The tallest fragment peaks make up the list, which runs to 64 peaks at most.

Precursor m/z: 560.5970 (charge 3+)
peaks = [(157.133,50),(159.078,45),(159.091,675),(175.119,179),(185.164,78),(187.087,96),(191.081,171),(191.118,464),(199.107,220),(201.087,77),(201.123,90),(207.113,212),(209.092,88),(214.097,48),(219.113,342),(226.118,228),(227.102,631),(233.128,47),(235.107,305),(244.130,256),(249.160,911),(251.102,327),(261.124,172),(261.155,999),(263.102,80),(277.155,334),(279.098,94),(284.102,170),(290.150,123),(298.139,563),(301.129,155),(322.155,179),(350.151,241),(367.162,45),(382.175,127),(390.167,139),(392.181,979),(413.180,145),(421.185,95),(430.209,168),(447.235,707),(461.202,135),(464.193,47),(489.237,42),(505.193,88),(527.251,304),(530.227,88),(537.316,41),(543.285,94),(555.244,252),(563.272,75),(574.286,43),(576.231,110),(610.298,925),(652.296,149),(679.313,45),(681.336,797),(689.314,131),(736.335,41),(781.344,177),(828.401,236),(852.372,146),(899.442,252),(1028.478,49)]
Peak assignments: 261.155 (y2 +NK); 447.235 (y3 +W); 610.298 (y4 +Y); 681.336 (y5 +A); 828.401 (y6 +F); 899.442 (y7 +A); 1028.478 (y8 +E); 563.272 (y9²⁺ +P); 277.155 (b2 +YI); 392.181 (b3 +D); 555.244 (b4 +Y); 652.296 (b5 +P); 781.344 (b6 +E); 852.372 (b7 +A); 244.130 (y2-NH3); 430.209 (y3-NH3); 249.160 (a2); 527.251 (a4); 191.118 (int. AF-CO); 199.107 (int. PE-CO); 201.087 (int. EA); 207.113 (int. AY-CO); 209.092 (int. PE-H2O); 219.113 (int. AF); 227.102 (int. PE); 233.128 (int. YP-CO); 235.107 (int. AY); 251.102 (int. DY-CO); 261.124 (int. YP); 279.098 (int. DY); 290.150 (int. AFA); 298.139 (int. PEA); 301.129 (int. WN); 322.155 (int. YW-CO); 350.151 (int. YW); 382.175 (int. FAY); 390.167 (int. YPE); 421.185 (int. AYW); 461.202 (int. YPEA); 464.193 (int. YWN); 489.237 (int. IDYP); 505.193 (int. DYPE); 679.313 (int. PEAFAY); 159.091 (Imm-W)
Top hit: YIDYPEAFAYWNK (0.99)
PTMs: none
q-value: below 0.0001
Protein match: Cytochrome c oxidase subunit 1 (ctaD, Q5LTN0)
Location: 469-481
Neutral mass: 1678.769 Da
Residues whose order the peaks leave open: Y1-I2, N12-K13

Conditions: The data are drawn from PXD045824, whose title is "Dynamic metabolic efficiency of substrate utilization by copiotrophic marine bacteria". Species listed for the study: Alteromonas macleodii and Ruegeria pomeroyi DSS-3. Sample details: strain: DSS-3; material: cells; medium: acetate. Cleavage enzyme: trypsin. The instrument in this experiment was Orbitrap Fusion.